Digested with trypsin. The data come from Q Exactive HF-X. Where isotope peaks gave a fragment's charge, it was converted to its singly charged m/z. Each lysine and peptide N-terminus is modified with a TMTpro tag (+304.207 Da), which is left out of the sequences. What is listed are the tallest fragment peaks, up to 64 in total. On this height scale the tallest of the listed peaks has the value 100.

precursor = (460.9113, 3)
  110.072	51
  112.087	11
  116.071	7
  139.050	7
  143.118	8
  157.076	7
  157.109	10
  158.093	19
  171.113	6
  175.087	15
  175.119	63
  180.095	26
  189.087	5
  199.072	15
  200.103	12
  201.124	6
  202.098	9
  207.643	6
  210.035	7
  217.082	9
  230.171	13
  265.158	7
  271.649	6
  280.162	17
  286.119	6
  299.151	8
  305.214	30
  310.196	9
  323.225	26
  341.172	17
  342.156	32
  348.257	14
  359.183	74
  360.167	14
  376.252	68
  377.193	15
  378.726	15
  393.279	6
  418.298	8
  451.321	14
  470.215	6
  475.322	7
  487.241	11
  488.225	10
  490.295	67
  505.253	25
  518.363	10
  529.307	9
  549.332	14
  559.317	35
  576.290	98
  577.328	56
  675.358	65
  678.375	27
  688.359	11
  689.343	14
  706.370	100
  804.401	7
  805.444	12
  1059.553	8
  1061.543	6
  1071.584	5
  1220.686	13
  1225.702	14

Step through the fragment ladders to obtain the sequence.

Precursor neutral mass is 1379.712 Da (m/z 460.9113, charge state 3+).

Stepping through the y ions from the C-terminus, beginning from water plus a proton (19.018):
y1 175.119: +156.101 = R
y ion 377.193: +202.074 = a gap that fits A + M, or C + V, or D + S (order open)
y ion 505.253: +128.060 = Q
y ion 576.290: +71.037 = A
y ion 675.358: +99.068 = V
y ion 804.401: +129.043 = E
From the last y ion up to MH+: 576.32 = a gap of unknown composition

Reading the b ions from the N-terminus, with a proton (1.007) as the start:
b1 376.252: +375.245 = A with the terminal +304.21
b2 490.295: +114.043 = N
b3 577.328: +87.033 = S
b4 706.370: +129.042 = E
b5 805.444: +99.074 = V

The steps fix ANSEVAQ<202.074>R, where a mass stands for residues that they leave open.

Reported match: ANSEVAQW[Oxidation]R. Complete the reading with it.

202.074 Da is W[Oxidation], whose residues add up to 202.074.
Whole peptide: calculated 1379.712 Da, measured 1379.712.

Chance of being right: 90%
Peaks accounted for: immonium R-NH3 = 112.087, int(VA-CO) = 143.118, y1-H2O = 157.109, y1-NH3 = 158.093, int(VA) = 171.113, y1 = 175.119, int(SE-CO) = 189.087, int(SE-H2O) = 199.072, int(AQ) = 200.103, int(SE) = 217.082, tag ion = 305.214, a1 = 348.257, y2-H2O = 359.183, y2-NH3 = 360.167, b1 = 376.252, y2 = 377.193, y3-H2O = 487.241, y3-NH3 = 488.225, b2 = 490.295, y3 = 505.253, a3 = 549.332, b3-H2O = 559.317, y4 = 576.290, b3 = 577.328, y5 = 675.358, a4 = 678.375, b4-H2O = 688.359, b4-NH3 = 689.343, b4 = 706.370, y6 = 804.401, b5 = 805.444